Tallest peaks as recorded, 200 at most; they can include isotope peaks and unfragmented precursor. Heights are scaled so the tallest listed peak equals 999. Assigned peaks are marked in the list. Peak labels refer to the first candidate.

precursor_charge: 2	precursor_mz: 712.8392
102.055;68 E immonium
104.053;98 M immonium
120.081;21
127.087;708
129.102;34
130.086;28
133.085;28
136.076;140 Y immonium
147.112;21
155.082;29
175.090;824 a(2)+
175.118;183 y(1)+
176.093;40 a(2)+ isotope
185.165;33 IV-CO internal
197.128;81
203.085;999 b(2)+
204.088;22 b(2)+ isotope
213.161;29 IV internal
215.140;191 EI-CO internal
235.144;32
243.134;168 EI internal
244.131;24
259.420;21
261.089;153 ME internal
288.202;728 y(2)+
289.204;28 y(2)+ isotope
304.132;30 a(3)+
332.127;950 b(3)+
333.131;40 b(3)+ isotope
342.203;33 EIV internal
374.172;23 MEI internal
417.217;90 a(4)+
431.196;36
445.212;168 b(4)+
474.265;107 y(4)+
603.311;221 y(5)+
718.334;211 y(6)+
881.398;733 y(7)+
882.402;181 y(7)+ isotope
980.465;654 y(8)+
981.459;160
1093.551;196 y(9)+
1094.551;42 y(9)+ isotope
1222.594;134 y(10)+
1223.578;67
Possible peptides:
#1 AMEIVYDEADLR [0.99]
Modifications: none
Elemental formula: C61H97N15O22S
Mass error: -1.0 ppm
Intensity explained: 85%
Backbone bonds with an ion: 9 of 11
From protein: Carbamoyl phosphate synthase large chain (carB, P63737)
Position in protein: 724-735
Species: Escherichia coli
Order not shown by the fragments: A1-M2, A9-D10

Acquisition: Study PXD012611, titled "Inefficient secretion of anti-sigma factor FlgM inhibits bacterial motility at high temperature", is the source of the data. In terms of species, the sample is from Escherichia coli. Recorded for this sample: run type: fraction series; material: cells; pool: peptides of all growth temperatures (37°C and 42°C); extract: high pH reversed-phase peptide fraction. Protease: trypsin. Data were collected on Q Exactive.